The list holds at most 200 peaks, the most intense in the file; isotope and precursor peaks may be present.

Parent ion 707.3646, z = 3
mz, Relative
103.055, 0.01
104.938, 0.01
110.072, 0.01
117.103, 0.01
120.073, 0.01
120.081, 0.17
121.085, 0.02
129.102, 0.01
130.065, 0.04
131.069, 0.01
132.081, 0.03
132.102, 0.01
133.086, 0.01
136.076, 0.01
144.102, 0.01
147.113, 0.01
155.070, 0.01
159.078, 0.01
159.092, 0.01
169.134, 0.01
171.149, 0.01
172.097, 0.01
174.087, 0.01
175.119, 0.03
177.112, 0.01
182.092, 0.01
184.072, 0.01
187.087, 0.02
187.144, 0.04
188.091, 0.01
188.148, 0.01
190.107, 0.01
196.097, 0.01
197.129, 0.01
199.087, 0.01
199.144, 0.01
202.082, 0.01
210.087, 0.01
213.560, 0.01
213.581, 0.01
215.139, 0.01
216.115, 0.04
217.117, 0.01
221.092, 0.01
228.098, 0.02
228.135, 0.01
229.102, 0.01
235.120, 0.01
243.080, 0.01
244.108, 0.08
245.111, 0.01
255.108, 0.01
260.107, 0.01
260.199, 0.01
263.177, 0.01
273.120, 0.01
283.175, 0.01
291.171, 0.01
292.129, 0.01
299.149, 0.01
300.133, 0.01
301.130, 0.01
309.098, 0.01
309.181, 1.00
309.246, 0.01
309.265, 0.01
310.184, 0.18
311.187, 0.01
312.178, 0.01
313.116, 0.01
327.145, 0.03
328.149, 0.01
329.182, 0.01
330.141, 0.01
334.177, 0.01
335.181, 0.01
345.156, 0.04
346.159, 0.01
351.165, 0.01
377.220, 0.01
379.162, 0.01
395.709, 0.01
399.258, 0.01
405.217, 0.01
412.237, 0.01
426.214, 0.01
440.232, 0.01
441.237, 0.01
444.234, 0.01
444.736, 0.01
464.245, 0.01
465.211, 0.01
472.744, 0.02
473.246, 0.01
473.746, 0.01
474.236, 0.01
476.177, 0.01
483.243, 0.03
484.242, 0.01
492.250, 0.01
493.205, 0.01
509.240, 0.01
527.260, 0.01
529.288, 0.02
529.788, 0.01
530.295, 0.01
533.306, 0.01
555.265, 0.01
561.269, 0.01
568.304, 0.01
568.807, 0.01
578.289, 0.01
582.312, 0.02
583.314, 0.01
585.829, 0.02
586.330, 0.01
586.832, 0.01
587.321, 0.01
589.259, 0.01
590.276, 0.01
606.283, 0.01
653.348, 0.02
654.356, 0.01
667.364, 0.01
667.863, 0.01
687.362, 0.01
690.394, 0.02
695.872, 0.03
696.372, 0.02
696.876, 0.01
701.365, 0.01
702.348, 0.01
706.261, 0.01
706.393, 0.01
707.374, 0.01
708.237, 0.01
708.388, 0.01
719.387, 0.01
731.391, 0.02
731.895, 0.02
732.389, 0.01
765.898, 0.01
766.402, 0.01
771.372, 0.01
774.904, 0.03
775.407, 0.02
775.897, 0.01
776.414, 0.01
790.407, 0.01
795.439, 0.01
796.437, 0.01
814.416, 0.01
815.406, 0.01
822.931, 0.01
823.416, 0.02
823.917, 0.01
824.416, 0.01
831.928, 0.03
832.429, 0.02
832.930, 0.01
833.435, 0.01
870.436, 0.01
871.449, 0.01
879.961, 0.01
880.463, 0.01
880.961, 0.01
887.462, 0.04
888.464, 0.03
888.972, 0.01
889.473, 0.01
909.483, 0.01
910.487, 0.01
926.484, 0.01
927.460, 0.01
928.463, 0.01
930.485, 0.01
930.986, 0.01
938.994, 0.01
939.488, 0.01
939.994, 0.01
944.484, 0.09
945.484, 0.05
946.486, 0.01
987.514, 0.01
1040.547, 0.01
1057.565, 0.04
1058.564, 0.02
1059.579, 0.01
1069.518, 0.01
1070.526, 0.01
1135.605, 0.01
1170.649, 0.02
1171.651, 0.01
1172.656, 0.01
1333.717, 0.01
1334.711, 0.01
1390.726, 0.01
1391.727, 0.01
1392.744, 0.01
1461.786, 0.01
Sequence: GWTLNSAGYLLGPHAVGNHR (confidence 99%)
Modified residues: none; Formula: C95H142N30O26; Calculated mass: 2119.0712 Da; Error: +0.4 ppm; Share of listed intensity explained: 38%; Taxon: Homo sapiens; Neutral mass: 2119.072 Da
Peak labels: 175.119 [y1], 312.178 [y2], 483.243 [y4], 582.312 [y5], 653.348 [y6], 790.407 [y7], 395.709 [y7++], 887.462 [y8], 444.234 [y8++], 944.484 [y9], 472.744 [y9++], 1057.565 [y10], 529.288 [y10++], 1170.649 [y11], 585.829 [y11++], 1333.717 [y12], 667.364 [y12++], 1390.726 [y13], 695.872 [y13++], 731.391 [y14++], 774.904 [y15++], 831.928 [y16++], 938.994 [y18++], 244.108 [b2], 345.156 [b3], 870.436 [y8-NH3], 927.460 [y9-NH3], 1040.547 [y10-NH3], 687.362 [y13-NH3++], 765.898 [y15-H2O++], 823.416 [y16-NH3++], 879.961 [y17-NH3++], 930.485 [y18-NH3++], 327.145 [b3-H2O], 440.232 [b4-H2O], 216.115 [a2], 701.365 [parent-H2O+++], 228.135 [int(AVG)], 255.108 [int(NSA-H2O)], 273.120 [int(NSA)], 292.129 [int(AGY)], 329.182 [int(TLN)], 330.141 [int(NSAG)], 334.177 [int(GYL)], 379.162 [int(SAGY)], 405.217 [int(AGYL)], 110.072 [imm. H], 136.076 [imm. Y], 159.092 [imm. W], 217.117 [a2 13C], 245.111 [b2 13C], 328.149 [b3-H2O 13C], 335.181 [int(GYL) 13C], 346.159 [b3 13C], 441.237 [b4-H2O 13C], 444.736 [y8++ 13C], 473.246 [y9++ 13C], 473.746 [y9++ 13C2], 484.242 [y4 13C], 529.788 [y10++ 13C], 530.295 [y10++ 13C2], 583.314 [y5 13C], 586.330 [y11++ 13C], 586.832 [y11++ 13C2], 654.356 [y6 13C], 667.863 [y12++ 13C], 696.372 [y13++ 13C], 696.876 [y13++ 13C2], 731.895 [y14++ 13C], 775.407 [y15++ 13C], 823.917 [y16-NH3++ 13C], 824.416 [y16-NH3++ 13C2], 832.429 [y16++ 13C], 832.930 [y16++ 13C2], 833.435 [y16++ 13C3], 888.464 [y8 13C], 889.473 [y8 13C2], 928.463 [y9-NH3 13C], 930.986 [y18-NH3++ 13C], 939.488 [y18++ 13C], 939.994 [y18++ 13C2], 945.484 [y9 13C], 946.486 [y9 13C2], 1058.564 [y10 13C], 1171.651 [y11 13C], 1172.656 [y11 13C2], 1334.711 [y12 13C], 1391.727 [y13 13C]

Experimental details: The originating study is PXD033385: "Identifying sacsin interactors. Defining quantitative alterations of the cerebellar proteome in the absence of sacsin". Species in the dataset: Homo sapiens and Mus musculus. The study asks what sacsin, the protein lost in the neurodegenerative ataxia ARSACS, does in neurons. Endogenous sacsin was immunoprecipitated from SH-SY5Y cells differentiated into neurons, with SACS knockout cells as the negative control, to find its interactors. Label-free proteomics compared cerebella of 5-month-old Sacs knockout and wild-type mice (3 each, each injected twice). The sample: strain: SH-SY5Y; material: SH-SY5Y cells differentiated into neurons; genotype: SACS knockout; treatment: anti-sacsin immunoprecipitation; extract: sacsin immunoprecipitation eluate; method: Q Exactive HF. Enzyme: trypsin. Fragmentation was carried out by HCD.